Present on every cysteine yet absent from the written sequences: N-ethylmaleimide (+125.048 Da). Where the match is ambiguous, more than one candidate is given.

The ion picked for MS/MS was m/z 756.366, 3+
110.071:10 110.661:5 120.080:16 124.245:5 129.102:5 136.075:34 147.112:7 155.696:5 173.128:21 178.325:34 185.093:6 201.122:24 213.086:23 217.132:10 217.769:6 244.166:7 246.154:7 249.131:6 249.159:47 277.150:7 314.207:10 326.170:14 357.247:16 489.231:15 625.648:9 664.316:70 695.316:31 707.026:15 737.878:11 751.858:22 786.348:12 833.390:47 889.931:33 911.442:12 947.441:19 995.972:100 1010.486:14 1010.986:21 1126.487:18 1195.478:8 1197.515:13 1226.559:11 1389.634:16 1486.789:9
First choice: YIPDIYIYTDVYRGEDSGK (prob. 0.99)
Modifications: none | Elemental formula: C104H151N23O34 | Calculated mass: 2266.0794 Da | Explained intensity: 63% | Cleavages seen: 9 of 18 | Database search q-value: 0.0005 | Precursor neutral mass: 2266.076 Da | Stretches of unproven order: Y1-I2, T9-D10, V11-G18
Ion assignments:
110.071 10 unassigned
110.661 5 unassigned
120.080 16 unassigned
124.245 5 unassigned
129.102 5 y1-H2O
136.075 34 imm. Y
147.112 7 y1
155.696 5 unassigned
173.128 21 unassigned
178.325 34 unassigned
185.093 6 PD-CO internal
201.122 24 unassigned
213.086 23 PD internal
217.132 10 unassigned
217.769 6 unassigned
244.166 7 unassigned
246.154 7 unassigned
249.131 6 unassigned
249.159 47 a2
277.150 7 b2
314.207 10 unassigned
326.170 14 IPD internal
357.247 16 unassigned
489.231 15 b4
625.648 9 unassigned
664.316 70 y17³⁺
695.316 31 y12²⁺
707.026 15 unassigned
737.878 11 unassigned
751.858 22 y13²⁺
786.348 12 unassigned
833.390 47 y14²⁺
889.931 33 y15²⁺
911.442 12 unassigned
947.441 19 y16²⁺
995.972 100 y17²⁺
1010.486 14 y9
1010.986 21 unassigned
1126.487 18 unassigned
1195.478 8 unassigned
1197.515 13 unassigned
1226.559 11 y11
1389.634 16 y12
1486.789 9 unassigned

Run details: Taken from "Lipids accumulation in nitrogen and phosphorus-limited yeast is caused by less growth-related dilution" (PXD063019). Species in the dataset: Yarrowia lipolytica and Rhodotorula toruloides. Sample details: strain: IFO0880; material: cells; method: label-free data-dependent acquisition, Orbitrap Fusion Lumos. For digestion, trypsin was used. Tandem mass spectra were obtained by HCD.